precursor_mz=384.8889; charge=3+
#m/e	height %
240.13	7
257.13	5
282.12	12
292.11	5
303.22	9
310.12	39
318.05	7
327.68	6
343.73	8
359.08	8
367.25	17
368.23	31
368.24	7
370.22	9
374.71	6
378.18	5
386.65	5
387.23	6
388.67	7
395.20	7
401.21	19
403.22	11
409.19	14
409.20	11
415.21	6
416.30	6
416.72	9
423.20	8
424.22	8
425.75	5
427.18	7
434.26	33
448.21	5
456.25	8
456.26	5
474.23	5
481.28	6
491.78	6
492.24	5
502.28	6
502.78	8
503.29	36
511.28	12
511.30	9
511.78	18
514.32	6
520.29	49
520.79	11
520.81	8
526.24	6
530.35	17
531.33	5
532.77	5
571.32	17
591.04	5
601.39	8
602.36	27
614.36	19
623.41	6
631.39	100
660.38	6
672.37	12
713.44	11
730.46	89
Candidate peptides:
1. LGDHVTNLRK, 0.99
Mods: none
Chemical formula: C49H85N17O15
Error: +3.3 ppm
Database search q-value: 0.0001
From protein: Ferritin heavy chain (FTH1, P02794)
Taxon: Homo sapiens
Observed mass: 1151.645 Da
Peptide ends: one end was not made by the enzyme
Stretches of unproven order: R9-K10
Fragment assignments: [(303.22, "y2"), (416.30, "y3"), (530.35, "y4"), (631.39, "y5"), (730.46, "y6"), (434.26, "y7++"), (491.78, "y8++"), (520.29, "y9++"), (423.20, "b4"), (614.36, "y5-NH3"), (713.44, "y6-NH3"), (425.75, "y7-NH3++"), (511.28, "y9-H2O++"), (511.78, "y9-NH3++"), (416.72, "b8-H2O++"), (395.20, "a4"), (310.12, "internal-GDH"), (409.19, "internal-GDHV")]

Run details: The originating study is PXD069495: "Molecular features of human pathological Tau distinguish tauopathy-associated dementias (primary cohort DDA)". The sample was prepared from Homo sapiens. The sample: material: cerebral cortex; clinical group: Alzheimer disease; extract: sarkosyl-insoluble fraction. Protease: trypsin. Analysis was carried out on timsTOF Pro.